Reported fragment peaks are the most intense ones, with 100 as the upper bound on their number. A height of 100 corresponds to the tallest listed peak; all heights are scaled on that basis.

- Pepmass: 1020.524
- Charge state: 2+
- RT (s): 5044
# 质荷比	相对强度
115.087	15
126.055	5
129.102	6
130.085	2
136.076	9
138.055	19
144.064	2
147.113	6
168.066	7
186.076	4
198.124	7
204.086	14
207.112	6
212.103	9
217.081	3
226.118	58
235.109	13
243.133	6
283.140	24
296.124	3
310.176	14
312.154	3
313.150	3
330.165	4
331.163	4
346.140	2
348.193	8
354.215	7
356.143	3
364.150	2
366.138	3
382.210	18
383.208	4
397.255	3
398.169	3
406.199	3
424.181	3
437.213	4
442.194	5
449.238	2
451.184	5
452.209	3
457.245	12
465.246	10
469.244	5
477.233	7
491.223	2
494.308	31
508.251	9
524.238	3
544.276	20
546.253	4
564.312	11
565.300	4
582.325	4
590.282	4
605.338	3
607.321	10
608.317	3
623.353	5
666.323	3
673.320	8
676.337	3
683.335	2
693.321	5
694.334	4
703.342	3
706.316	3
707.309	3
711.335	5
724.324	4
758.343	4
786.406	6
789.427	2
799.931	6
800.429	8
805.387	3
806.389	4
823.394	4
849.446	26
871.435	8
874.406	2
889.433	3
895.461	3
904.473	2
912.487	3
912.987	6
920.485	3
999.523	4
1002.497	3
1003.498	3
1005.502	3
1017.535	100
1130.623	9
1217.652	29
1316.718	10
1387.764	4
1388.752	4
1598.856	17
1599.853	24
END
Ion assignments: [(147.113, "y1+"), (397.255, "y3+"), (494.308, "y4+"), (623.353, "y5+"), (849.446, "y7+"), (920.485, "y8+"), (1017.535, "y9+"), (1130.623, "y10+"), (1217.652, "y11+"), (1316.718, "y12+"), (1387.764, "y13+"), (1598.856, "y15+"), (799.931, "y15++"), (912.487, "y17++"), (217.081, "b2+"), (442.194, "b4+"), (724.324, "b7+"), (823.394, "b8+"), (129.102, "y1-H2O+"), (130.085, "y1-NH3+"), (605.338, "y5-H2O+"), (999.523, "y9-H2O+"), (296.124, "b3-H2O+"), (424.181, "b4-H2O+"), (706.316, "b7-H2O+"), (805.387, "b8-H2O+"), (1005.502, "b10-H2O+"), (283.140, "internal-PNA"), (356.143, "internal-PEE"), (382.210, "internal-PNAV"), (437.213, "internal-PQPN"), (508.251, "internal-PQPNA"), (524.238, "internal-PAPEE"), (582.325, "internal-PNAVSI"), (607.321, "internal-PQPNAV"), (703.342, "internal-PEEPHL"), (800.429, "y15++ M+1"), (912.987, "y17++ M+1"), (1599.853, "y15+ M+1")]
Best hit: DTPQPNAVSIPAPEEPHLK, high
PTMs: none; Molecular formula: C90H142N24O30; Theoretical neutral mass: 2039.0324 Da; Matched intensity: 50%; Bonds covered: 13 of 18; Protein match: Amino acid transporter heavy chain SLC3A1 (Slc3a1, Q91WV7); Location: 41-59; Organism: Mus musculus; Order not shown by the fragments: D1-T2, P3-Q4, P5-N6, P13-E14, H17-L18

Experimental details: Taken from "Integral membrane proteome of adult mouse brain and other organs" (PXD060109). Sample organism: Mus musculus. Proteolytic enzyme: trypsin.